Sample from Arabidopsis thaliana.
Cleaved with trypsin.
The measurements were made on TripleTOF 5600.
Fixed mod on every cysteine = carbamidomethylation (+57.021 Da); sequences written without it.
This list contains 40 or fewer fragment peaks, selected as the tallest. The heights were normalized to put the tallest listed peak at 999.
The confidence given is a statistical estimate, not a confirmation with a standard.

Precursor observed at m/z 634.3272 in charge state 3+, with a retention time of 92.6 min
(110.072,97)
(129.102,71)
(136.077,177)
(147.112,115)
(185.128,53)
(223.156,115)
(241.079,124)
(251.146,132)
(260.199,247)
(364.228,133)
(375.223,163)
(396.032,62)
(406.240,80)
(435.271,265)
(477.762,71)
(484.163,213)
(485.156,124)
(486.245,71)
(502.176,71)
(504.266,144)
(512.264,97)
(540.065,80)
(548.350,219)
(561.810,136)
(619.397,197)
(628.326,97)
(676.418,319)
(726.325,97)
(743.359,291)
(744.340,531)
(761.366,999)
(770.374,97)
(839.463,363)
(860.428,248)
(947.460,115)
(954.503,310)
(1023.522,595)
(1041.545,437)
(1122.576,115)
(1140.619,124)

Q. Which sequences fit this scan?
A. ALLHLAGYDSVQEEDLK, 99%

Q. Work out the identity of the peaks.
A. Imm-H (110.07), y1-H2O (129.10), Imm-Y (136.08), y1 (147.11), b2 (185.13), y2 (260.20), y3 (375.22), b4 (435.27), b9++ (477.76), int. QEED (502.18), y4 (504.27), b10-H2O++ (512.26), b5 (548.35), b11-H2O++ (561.81), b6 (619.40), prec-H2O+++ (628.33), b7 (676.42), y6-H2O (743.36), y6-NH3 (744.34), y6 (761.37), b8 (839.46), y7 (860.43), y8 (947.46), b9 (954.50), b10-H2O (1023.52), b10 (1041.55), b11-H2O (1122.58), b11 (1140.62)

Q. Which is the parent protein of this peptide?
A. Transketolase-1, chloroplastic (TKL-1, Q8RWV0), residues 150 to 166.

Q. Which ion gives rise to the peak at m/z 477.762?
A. It is b9++ at m/z 477.762: the first 9 residues (ALLHLAGYD), charge 2+.

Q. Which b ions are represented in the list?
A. b2, b4, b5, b6, b7, b8, b9, b10 and b11.

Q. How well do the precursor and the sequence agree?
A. Calc. m/z 634.3265, error +1.0 ppm.